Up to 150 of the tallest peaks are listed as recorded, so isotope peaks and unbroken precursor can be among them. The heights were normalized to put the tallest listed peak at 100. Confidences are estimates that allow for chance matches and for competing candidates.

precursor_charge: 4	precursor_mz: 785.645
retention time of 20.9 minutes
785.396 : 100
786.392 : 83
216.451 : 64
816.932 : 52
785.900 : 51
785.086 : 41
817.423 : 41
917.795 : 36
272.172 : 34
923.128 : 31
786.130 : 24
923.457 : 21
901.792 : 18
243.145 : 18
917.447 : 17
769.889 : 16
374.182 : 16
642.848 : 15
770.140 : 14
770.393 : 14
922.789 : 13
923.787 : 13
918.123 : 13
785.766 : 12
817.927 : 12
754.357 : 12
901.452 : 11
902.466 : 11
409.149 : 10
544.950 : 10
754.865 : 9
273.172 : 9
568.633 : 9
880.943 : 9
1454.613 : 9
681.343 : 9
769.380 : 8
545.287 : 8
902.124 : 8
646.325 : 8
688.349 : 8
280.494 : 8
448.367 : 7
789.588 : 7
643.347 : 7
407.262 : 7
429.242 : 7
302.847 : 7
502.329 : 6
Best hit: GGKMPGGPKPGGGPGM[+15.9949]GAPGGHPKPPHRGGGEPR (confidence 0.55)
Measured neutral mass: 3138.551 Da
Identified fragments:
243.15: b3
272.17: y2
374.18: b4
544.95: y16^3+
545.29: y16^3+ isotope
568.63: y17^3+
642.85: y12^2+
643.35: y12^2+ isotope
754.36: b18^2+
754.87: b18^2+ isotope
816.93: y16^2+
880.94: y18^2+
922.79: y30^3+
923.13: y30^3+ isotope
923.46: y30^3+ 2nd isotope
923.79: y30^3+ 3rd isotope

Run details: The sample analysed here came from Mus musculus. Experimental condition: strain: NRAS-mutated mouse melanoma cells; material: cultured melanoma cells; medium: HAM F-12 with 10% fetal bovine serum; extract: anti-ARAF immunoprecipitation, on-bead tryptic digest. The digestion used trypsin. These are HCD spectra acquired on Q Exactive HF-X.